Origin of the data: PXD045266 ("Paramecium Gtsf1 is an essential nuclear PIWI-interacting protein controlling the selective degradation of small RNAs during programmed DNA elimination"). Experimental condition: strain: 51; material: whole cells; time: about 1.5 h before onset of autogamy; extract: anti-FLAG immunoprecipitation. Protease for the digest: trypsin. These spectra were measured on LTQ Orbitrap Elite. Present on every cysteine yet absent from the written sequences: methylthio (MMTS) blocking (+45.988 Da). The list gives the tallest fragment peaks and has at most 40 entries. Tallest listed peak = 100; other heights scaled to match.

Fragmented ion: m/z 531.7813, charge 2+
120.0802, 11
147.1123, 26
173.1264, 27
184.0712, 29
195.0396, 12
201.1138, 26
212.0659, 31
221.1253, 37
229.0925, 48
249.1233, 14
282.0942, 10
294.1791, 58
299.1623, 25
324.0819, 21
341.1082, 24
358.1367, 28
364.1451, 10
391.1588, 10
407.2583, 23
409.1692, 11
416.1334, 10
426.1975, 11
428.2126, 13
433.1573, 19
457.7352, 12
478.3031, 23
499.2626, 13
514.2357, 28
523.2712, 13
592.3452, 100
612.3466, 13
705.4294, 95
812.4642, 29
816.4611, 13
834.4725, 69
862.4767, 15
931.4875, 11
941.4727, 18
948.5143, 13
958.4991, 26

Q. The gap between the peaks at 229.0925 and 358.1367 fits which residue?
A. Gap: 129.0442 | Match: glutamate (E) | Residue mass: 129.0426

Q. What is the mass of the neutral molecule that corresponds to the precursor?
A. 1061.548 Da. Working: subtract the proton mass 1.00728 from the m/z, then multiply by 2.

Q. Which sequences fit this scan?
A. NNEINALFK (prob. 0.99)

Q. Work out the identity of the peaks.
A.
- immonium F, 120.08
- y_1+, 147.11
- b_2-NH3+, 212.07
- b_2+, 229.09
- y_2+, 294.18
- b_3-NH3+, 341.11
- b_3+, 358.14
- internal EINA, 428.21
- y_4+, 478.30
- p-NH3++, 523.27
- y_5+, 592.35
- y_6+, 705.43
- y_7-H2O+, 816.46
- y_7+, 834.47
- y_8-NH3+, 931.49
- y_8+, 948.51

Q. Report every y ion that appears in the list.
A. y1, y2, y4, y5, y6, y7 and y8.